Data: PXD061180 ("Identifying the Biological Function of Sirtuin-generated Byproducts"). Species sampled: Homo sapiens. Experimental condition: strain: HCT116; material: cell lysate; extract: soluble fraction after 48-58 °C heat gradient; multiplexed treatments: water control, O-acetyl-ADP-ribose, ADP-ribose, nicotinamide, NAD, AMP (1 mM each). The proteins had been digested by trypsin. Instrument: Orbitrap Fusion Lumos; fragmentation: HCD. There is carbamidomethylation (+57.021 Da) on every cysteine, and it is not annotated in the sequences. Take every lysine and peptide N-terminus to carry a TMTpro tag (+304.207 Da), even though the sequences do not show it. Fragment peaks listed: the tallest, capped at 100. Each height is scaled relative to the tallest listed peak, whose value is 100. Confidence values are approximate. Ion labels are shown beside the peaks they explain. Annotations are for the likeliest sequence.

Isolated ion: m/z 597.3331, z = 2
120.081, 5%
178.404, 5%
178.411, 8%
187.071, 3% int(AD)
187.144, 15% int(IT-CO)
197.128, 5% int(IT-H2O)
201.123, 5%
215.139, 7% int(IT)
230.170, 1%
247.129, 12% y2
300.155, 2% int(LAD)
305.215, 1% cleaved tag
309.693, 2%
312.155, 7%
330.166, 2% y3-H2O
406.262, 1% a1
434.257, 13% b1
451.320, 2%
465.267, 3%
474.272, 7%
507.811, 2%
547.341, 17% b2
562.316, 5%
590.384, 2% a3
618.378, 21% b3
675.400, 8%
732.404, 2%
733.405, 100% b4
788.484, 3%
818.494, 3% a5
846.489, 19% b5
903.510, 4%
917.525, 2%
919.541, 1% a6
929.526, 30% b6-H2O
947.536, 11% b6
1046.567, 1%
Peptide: ELADITLD
Estimated confidence: near certain
Chemical formula: C46[13C]7H89N9[15N]2O19
Mass error: +0.4 ppm
Bond coverage: 6 of 7
Taxon: Homo sapiens
Neutral mass: 1192.652 Da
Order not fixed by the main ion series: L7-D8